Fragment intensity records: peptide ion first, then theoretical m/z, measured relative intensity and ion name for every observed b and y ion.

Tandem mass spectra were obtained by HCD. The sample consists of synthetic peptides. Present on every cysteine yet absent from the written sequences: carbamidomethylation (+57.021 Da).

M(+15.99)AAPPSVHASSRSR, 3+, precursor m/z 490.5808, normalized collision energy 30
[175.119, 11] [y1]
[219.080, 217] [b2]
[262.151, 3] [y2]
[290.117, 121] [b3]
[400.710, 17] [y7²⁺]
[450.244, 3] [y8²⁺]
[484.222, 4] [b5]
[493.760, 23] [y9²⁺]
[542.286, 173] [y10²⁺]
[590.813, 999] [y11²⁺]
[592.316, 9] [y5]
[626.331, 269] [y12²⁺]
[661.850, 86] [y13²⁺]
[663.353, 12] [y6]
[800.412, 10] [y7]
[1083.565, 7] [y10]

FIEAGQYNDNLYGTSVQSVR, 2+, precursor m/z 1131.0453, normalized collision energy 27
[175.119, 174] [y1]
[261.160, 256] [b2]
[274.187, 133] [y2]
[361.219, 335] [y3]
[390.202, 202] [b3]
[461.239, 190] [b4]
[489.278, 513] [y4]
[646.320, 219] [b6]
[675.378, 457] [y6]
[776.426, 167] [y7]
[809.383, 109] [b7]
[833.448, 999] [y8]
[996.511, 853] [y9]
[1109.595, 333] [y10]
[1223.638, 200] [y11]
[1265.580, 160] [b11]
[1338.665, 317] [y12]
[1452.708, 430] [y13]
[1615.771, 429] [y14]
[1743.830, 113] [y15]
[1800.851, 236] [y16]

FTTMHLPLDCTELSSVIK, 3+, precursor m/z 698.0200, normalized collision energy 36
[147.113, 907] [y1]
[249.123, 370] [b2]
[260.197, 834] [y2]
[446.297, 335] [y4]
[533.329, 904] [y5]
[618.270, 524] [b5]
[646.413, 999] [y6]
[681.353, 199] [y12²⁺]
[731.354, 996] [b6]
[775.456, 727] [y7]
[828.407, 181] [b7]
[876.504, 513] [y8]
[1056.518, 231] [b9]
[1361.698, 211] [y12]

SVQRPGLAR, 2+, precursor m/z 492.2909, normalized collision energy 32
[175.119, 999] [y1]
[187.108, 165] [b2]
[315.166, 73] [b3]
[399.241, 82] [y7²⁺]
[471.267, 426] [b4]
[513.314, 879] [y5]
[738.426, 223] [b7]
[809.463, 455] [b8]

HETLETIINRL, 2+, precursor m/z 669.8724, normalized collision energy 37
[132.102, 59] [y1]
[267.109, 999] [b2]
[288.203, 38] [y2]
[368.156, 138] [b3]
[402.246, 86] [y3]
[481.241, 32] [b4]
[515.330, 117] [y4]
[604.325, 37] [b10²⁺]
[628.414, 95] [y5]
[711.331, 28] [b6]
[729.462, 285] [y6]
[824.415, 20] [b7]
[858.504, 338] [y7]
[971.588, 222] [y8]
[1072.636, 869] [y9]
[1201.679, 456] [y10]

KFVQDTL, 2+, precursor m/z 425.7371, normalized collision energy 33
[132.102, 999] [y1]
[233.150, 274] [y2]
[252.152, 83] [b4²⁺]
[276.171, 170] [b2]
[309.666, 24] [b5²⁺]
[348.177, 17] [y3]
[360.190, 44] [b6²⁺]
[375.239, 406] [b3]
[476.235, 8] [y4]
[503.298, 119] [b4]
[618.325, 351] [b5]
[719.372, 88] [b6]

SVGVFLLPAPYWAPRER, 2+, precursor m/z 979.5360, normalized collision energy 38
[175.119, 272] [y1]
[187.108, 281] [b2]
[244.129, 777] [b3]
[304.162, 480] [y2]
[343.198, 379] [b4]
[490.266, 205] [b5]
[537.778, 301] [y8²⁺]
[557.315, 166] [y4]
[573.296, 63] [y9²⁺]
[603.350, 95] [b6]
[621.823, 456] [y10²⁺]
[628.353, 87] [y5]
[678.365, 149] [y11²⁺]
[734.907, 60] [y12²⁺]
[808.441, 99] [y13²⁺]
[814.432, 62] [y6]
[857.975, 13] [y14²⁺]
[886.486, 79] [y15²⁺]
[977.495, 14] [y7]
[1074.548, 211] [y8]
[1145.585, 87] [y9]
[1242.638, 999] [y10]
[1355.722, 161] [y11]
[1401.757, 17] [b13]
[1468.806, 69] [y12]
[1615.874, 49] [y13]

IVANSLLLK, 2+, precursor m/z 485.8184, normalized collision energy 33
[147.113, 122] [y1]
[213.160, 313] [b2]
[260.197, 161] [y2]
[284.197, 24] [b3]
[373.281, 168] [y3]
[398.240, 5] [b4]
[486.365, 104] [y4]
[573.397, 83] [y5]
[598.356, 34] [b6]
[687.440, 152] [y6]
[711.440, 11] [b7]
[758.477, 999] [y7]
[857.545, 261] [y8]

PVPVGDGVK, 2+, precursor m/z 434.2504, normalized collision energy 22
[147.113, 6] [y1]
[197.128, 380] [b2]
[294.181, 2] [b3]
[303.203, 19] [y3]
[336.190, 381] [y7²⁺]
[385.724, 12] [y8²⁺]
[393.250, 2] [b4]
[475.251, 18] [y5]
[565.298, 4] [b6]
[574.320, 12] [y6]
[671.372, 999] [y7]
[721.388, 1] [b8]
[770.441, 16] [y8]

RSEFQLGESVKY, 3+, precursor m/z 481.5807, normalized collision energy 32
[182.081, 229] [y1]
[244.140, 32] [b2]
[248.642, 6] [y4²⁺]
[260.629, 22] [b4²⁺]
[310.176, 425] [y2]
[324.659, 66] [b5²⁺]
[373.183, 677] [b3]
[381.201, 9] [b6²⁺]
[398.216, 8] [y7²⁺]
[409.245, 57] [y3]
[496.277, 164] [y4]
[520.251, 704] [b4]
[535.779, 8] [y9²⁺]
[625.319, 93] [y5]
[648.310, 999] [b5]
[682.341, 478] [y6]
[761.394, 73] [b6]
[795.425, 165] [y7]
[818.416, 55] [b7]
[923.483, 8] [y8]
[947.458, 14] [b8]
[1034.490, 8] [b9]
[1133.559, 11] [b10]

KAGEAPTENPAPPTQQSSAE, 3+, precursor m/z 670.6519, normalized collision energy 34
[148.060, 874] [y1]
[200.139, 32] [b2]
[219.098, 383] [y2]
[306.130, 38] [y3]
[386.203, 102] [b4]
[393.162, 27] [y4]
[449.717, 272] [b9²⁺]
[457.241, 208] [b5]
[498.243, 265] [b10²⁺]
[521.220, 33] [y5]
[533.762, 47] [b11²⁺]
[554.293, 60] [b6]
[655.341, 135] [b7]
[784.384, 240] [b8]
[809.397, 76] [b16²⁺]
[847.379, 65] [y8]
[898.427, 999] [b9]
[944.432, 862] [y9]
[1066.516, 330] [b11]

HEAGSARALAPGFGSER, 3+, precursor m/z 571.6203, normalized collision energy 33
[175.119, 114] [y1]
[267.109, 335] [b2]
[338.146, 29] [b3]
[355.172, 23] [b7²⁺]
[375.182, 55] [y7²⁺]
[447.233, 39] [b9²⁺]
[482.752, 62] [b10²⁺]
[531.278, 14] [b11²⁺]
[559.789, 23] [b12²⁺]
[595.283, 16] [y5]
[652.305, 42] [y6]
[661.834, 26] [b14²⁺]
[688.357, 198] [y14²⁺]
[723.876, 999] [y15²⁺]
[749.358, 134] [y7]
[788.397, 779] [y16²⁺]
[820.395, 40] [y8]
[933.479, 31] [y9]
[964.496, 37] [b10]
[1004.516, 28] [y10]